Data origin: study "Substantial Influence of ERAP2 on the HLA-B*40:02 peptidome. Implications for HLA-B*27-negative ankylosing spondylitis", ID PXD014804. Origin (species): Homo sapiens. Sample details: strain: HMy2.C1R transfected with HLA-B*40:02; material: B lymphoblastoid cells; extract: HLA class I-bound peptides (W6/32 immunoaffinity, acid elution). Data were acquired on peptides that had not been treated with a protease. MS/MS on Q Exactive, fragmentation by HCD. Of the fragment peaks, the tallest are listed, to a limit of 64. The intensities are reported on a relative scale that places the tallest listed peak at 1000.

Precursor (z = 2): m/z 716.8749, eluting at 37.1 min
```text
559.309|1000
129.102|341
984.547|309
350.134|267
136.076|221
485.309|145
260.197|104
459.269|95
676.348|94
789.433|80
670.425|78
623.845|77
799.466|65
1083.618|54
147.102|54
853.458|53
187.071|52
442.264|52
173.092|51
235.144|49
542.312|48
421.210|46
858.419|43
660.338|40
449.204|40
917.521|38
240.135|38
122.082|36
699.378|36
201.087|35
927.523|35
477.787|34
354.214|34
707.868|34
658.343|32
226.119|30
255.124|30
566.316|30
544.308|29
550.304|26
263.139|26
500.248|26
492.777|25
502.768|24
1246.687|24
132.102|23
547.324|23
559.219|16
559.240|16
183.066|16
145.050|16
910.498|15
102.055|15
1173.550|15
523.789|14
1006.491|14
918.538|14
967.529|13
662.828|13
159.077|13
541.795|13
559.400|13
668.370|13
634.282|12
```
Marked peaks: Imm-E (102.055), y1 (132.102), Imm-Y (136.076), a2 (159.077), b2 (187.071), y2 (260.197), b3 (350.134), int KPQ (354.214), a4 (421.210), b4 (449.204), y4 (485.309), y9^2 (492.777), y10^2 (542.312), y11^2 (623.845), b6 (634.282), y6 (670.425), prec-H2O^2 (707.868), y7 (799.466), y8-NH3 (910.498), y8 (927.523), y9-NH3 (967.529), y9 (984.547), y10 (1083.618), b11 (1173.550), y11 (1246.687)
Likeliest peptide: GEYVGQEGKPQKL
Reliability: 99%
Formula: C63H101N17O21
Calculated mass: 1431.7358 Da
Matched intensity: 40%
Cleavages seen: 9 of 12
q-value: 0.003
Taxon: Homo sapiens
Measured neutral mass: 1431.735 Da
Residues the ladder does not order: G1-E2, G8-K9, P10-Q11